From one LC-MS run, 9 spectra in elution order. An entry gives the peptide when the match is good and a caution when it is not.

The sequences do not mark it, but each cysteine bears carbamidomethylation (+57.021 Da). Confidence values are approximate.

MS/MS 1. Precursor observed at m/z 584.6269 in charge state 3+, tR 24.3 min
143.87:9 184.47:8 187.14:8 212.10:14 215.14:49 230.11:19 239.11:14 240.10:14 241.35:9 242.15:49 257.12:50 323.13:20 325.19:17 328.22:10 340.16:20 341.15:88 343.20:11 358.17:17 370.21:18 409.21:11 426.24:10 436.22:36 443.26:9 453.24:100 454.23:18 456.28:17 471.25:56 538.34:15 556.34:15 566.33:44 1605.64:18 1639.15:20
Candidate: not identified
Neutral mass: 1750.859 Da

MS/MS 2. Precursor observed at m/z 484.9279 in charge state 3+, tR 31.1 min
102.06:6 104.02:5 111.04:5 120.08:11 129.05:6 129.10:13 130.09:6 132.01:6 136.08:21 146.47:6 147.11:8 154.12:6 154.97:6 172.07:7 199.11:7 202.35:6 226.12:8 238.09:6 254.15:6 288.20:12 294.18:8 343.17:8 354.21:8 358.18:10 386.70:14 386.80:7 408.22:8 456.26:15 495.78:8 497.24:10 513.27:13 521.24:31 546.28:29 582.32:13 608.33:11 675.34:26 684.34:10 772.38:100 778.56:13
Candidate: IDKPGAVPEEELR
Assignment confidence: 90%
Not ruled out: none
Modified residues: none
Formula: C63H105N17O22
Neutral mass: 1451.762 Da
Ion assignments:
* 772.38 = y6
* 546.28 = y4
* 675.34 = y5
* 386.70 = y6^2+
* 582.32 = b6
* 288.20 = y2
* 226.12 = PGA internal
* 354.21 = KPGA internal
* 102.06 = Imm-E

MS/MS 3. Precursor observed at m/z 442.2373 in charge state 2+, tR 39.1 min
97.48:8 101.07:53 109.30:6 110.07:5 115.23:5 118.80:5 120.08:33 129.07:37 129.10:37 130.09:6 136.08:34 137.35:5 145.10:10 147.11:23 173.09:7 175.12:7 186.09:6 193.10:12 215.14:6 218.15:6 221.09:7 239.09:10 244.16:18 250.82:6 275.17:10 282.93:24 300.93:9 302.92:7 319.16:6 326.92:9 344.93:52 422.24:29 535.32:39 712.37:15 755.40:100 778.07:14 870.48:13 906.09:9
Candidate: GAGYLFGAK
Assignment confidence: 99%
Not ruled out: none
Modified residues: none
Formula: C42H62N10O11
Neutral mass: 882.460 Da
Ion assignments:
* 755.40 = y7
* 101.07 = a2
* 535.32 = y5
* 129.07 = b2
* 129.10 = y1-H2O
* 136.08 = Imm-Y
* 120.08 = Imm-F
* 422.24 = y4
* 147.11 = y1
* 275.17 = y3
* 130.09 = y1-NH3
* 186.09 = b3
* 218.15 = y2

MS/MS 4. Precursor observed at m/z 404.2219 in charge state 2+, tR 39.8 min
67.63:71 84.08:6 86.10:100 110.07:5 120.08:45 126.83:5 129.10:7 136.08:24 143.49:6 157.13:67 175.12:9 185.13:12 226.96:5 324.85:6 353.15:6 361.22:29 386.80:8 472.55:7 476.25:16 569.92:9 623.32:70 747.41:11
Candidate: ALFDSVR
Assignment confidence: 80%
Not ruled out: something else 20%
Neutral mass: 806.429 Da
Ion assignments:
* 86.10 = Imm-L/I
* 623.32 = y5
* 157.13 = a2
* 120.08 = Imm-F
* 361.22 = y3
* 476.25 = y4
* 185.13 = b2
* 175.12 = y1

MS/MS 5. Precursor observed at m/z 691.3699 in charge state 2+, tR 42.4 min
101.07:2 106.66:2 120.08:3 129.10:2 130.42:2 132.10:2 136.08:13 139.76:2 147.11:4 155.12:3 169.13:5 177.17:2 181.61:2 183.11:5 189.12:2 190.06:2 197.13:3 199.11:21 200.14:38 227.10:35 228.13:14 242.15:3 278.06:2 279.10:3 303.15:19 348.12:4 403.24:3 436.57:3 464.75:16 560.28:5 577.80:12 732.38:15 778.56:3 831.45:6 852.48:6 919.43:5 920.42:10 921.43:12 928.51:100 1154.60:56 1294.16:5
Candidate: NLPEPVNTEQLK
Assignment confidence: 90%
Not ruled out: none
Modified residues: none
Formula: C60H100N16O21
Neutral mass: 1380.725 Da
Ion assignments:
* 928.51 = y8
* 1154.60 = y10
* 200.14 = a2
* 227.10 = PE internal
* 199.11 = PE-CO internal
* 464.75 = y8^2+
* 732.38 = y6
* 228.13 = b2
* 577.80 = y10^2+
* 831.45 = y7
* 169.13 = PV-CO internal
* 147.11 = y1
* 197.13 = PV internal
* 242.15 = QL internal
* 101.07 = Imm-Q
* 129.10 = y1-H2O

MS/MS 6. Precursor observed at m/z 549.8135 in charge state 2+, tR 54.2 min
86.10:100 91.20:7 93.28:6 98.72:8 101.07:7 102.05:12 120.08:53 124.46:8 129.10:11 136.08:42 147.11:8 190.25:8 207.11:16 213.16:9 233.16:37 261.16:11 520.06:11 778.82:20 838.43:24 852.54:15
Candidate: none found
Neutral mass: 1097.612 Da

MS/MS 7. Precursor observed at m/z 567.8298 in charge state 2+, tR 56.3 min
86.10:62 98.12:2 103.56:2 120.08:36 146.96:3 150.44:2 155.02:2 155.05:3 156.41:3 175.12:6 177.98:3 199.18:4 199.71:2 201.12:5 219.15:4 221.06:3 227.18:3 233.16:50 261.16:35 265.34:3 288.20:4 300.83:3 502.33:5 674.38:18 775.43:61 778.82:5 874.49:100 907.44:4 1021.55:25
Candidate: none found
Neutral mass: 1133.645 Da

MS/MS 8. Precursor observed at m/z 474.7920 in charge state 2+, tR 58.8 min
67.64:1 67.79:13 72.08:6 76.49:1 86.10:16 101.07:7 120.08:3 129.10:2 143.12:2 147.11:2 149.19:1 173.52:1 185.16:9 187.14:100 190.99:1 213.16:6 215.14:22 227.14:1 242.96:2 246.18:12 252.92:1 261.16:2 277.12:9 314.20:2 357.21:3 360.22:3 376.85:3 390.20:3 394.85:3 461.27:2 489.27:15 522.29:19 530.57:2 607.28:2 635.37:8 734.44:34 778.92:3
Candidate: TIVIFEVK
Assignment confidence: 98%
Not ruled out: none
Modified residues: none
Formula: C46H77N9O12
Neutral mass: 947.569 Da
Ion assignments:
* 187.14 = a2
* 734.44 = y6
* 215.14 = b2
* 522.29 = y4
* 86.10 = Imm-L/I
* 489.27 = VIFE internal
* 246.18 = y2
* 277.12 = FE internal
* 185.16 = IV-CO internal
* 635.37 = y5
* 213.16 = IV internal
* 72.08 = Imm-V
* 357.21 = y3-H2O
* 120.08 = Imm-F
* 390.20 = IFE internal
* 129.10 = y1-H2O
* 314.20 = b3
* 261.16 = IF internal
* 147.11 = y1

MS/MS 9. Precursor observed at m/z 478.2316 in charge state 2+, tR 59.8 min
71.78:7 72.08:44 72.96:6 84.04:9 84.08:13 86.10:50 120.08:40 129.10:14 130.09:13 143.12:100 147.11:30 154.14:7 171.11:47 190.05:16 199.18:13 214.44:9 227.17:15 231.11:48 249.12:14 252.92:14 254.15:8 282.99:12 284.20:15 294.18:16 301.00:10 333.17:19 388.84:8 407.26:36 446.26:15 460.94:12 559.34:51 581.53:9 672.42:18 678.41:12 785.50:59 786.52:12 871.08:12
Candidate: no reliable match
Neutral mass: 954.449 Da

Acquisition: Source species: Paramecium tetraurelia. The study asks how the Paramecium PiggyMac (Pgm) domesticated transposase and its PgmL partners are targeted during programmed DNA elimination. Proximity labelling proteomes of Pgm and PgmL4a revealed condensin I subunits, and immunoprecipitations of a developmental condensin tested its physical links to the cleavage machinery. Proteolysis was carried out with trypsin. Spectra from timsTOF Pro 2.